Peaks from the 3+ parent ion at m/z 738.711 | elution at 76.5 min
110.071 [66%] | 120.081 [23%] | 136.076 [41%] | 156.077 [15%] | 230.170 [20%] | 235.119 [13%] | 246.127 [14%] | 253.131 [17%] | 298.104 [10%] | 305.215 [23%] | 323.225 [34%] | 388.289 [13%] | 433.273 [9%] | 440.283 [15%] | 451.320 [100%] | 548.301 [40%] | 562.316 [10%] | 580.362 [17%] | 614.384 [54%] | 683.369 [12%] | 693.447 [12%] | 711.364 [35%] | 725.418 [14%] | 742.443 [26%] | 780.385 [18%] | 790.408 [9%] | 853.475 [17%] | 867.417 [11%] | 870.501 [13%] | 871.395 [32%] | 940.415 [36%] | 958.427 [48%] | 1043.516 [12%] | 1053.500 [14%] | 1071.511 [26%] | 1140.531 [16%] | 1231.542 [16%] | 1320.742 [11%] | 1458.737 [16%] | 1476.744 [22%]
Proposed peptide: [TMTpro]-QDYC[Carbamidomethyl]SIC[Carbamidomethyl]LQQYK[TMTpro] (99%)
Molecular formula: C84[13C]14H154N20[15N]4O29S2; Calculated monoisotopic mass: 2213.1106 Da; Matched intensity: 60%
Annotated peaks: 451.320 = y1 +K[TMTpro], 614.384 = y2 +Y, 742.443 = y3 +Q, 870.501 = y4 +Q, 433.273 = b1 +[TMTpro]-Q, 548.301 = b2 +D, 711.364 = b3 +Y, 871.395 = b4 +C[Carbamidomethyl], 958.427 = b5 +S, 1071.511 = b6 +I, 1231.542 = b7 +C[Carbamidomethyl], 725.418 = y3-NH3, 853.475 = y4-NH3, 940.415 = b5-H2O, 1053.500 = b6-H2O, 683.369 = a3, 1043.516 = a6, 136.076 = imm(Y), 305.215 = cleaved tag

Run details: Organism: Rattus norvegicus. Recorded for this sample: material: hippocampus; time: young adult (8 weeks old at start); tmt mix: ethanol gavage and water gavage rats; fraction: 4. Digest: trypsin. Instrument = Q Exactive HF.